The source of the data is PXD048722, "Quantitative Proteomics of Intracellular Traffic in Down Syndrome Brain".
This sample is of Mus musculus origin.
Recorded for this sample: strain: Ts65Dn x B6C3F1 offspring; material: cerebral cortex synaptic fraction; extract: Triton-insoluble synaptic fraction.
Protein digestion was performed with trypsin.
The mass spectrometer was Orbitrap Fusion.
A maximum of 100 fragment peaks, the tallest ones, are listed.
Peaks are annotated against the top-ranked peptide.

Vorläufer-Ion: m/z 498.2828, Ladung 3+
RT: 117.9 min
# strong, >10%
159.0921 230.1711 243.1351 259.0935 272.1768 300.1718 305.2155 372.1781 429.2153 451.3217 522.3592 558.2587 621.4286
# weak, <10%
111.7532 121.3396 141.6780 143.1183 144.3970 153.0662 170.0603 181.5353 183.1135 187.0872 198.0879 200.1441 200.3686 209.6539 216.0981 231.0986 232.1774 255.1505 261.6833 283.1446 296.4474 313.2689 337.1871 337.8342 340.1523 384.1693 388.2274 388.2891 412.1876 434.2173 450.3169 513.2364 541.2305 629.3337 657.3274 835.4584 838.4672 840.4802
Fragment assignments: 159.0921 is imm(W), 198.0879 is SQ-18 internal, 216.0981 is SQ internal, 231.0986 is EE-28 internal, 243.1351 is LE internal, 259.0935 is EE internal, 261.6833 is y2^2, 272.1768 is a2, 300.1718 is b2, 305.2155 is tag ion, 372.1781 is LEE internal, 429.2153 is b3, 451.3217 is y1, 522.3592 is y2, 558.2587 is b4, 621.4286 is y3, 629.3337 is a5, 657.3274 is b5
Candidate peptides:
* WLEEVSQVAK(+304.21)	99%
Formula: C62[13C]7H110N14[15N]2O20 | Calculated monoisotopic mass: 1491.8258 Da | Precursor error: +0.5 ppm | Backbone bonds with an ion: 7 of 9 | Observed mass: 1491.827 Da